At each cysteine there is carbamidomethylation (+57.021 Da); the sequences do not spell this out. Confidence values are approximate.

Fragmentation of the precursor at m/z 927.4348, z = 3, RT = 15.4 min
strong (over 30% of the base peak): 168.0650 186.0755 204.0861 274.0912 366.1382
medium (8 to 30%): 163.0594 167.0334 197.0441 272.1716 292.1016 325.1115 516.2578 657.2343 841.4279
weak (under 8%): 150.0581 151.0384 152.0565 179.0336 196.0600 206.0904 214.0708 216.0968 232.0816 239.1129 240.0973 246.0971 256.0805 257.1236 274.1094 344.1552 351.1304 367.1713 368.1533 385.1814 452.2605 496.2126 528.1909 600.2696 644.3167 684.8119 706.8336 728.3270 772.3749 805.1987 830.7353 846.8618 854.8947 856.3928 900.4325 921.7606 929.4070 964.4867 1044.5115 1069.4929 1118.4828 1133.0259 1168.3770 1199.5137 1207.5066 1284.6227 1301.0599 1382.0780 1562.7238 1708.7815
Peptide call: SQQQQQQQQQQQQQQQQQPM[+15.9949]PR
ID confidence: 90%
Elemental formula: C109H178N42O42S | Calculated monoisotopic mass: 2779.2804 Da | Precursor error: +0.8 ppm | Share of listed intensity explained: 13% | Bonds covered: 12 of 21 | Stretches of unproven order: S1-Q2, P19-M20, P21-R22
Labelled peaks:
216.0968 → b(2)+
272.1716 → y(2)+
344.1552 → b(3)+
452.2605 → y(4)-CH4SO+
516.2578 → y(4)+
600.2696 → b(5)+
644.3167 → y(5)+
706.8336 → y(11)++
728.3270 → b(6)+
772.3749 → y(6)+
856.3928 → b(7)+
900.4325 → y(7)+
921.7606 → prec-NH3+++
964.4867 → y(8)-CH4SO+
1284.6227 → y(10)+

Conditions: The proteins underwent trypsin digestion. Peptides were fragmented with HCD.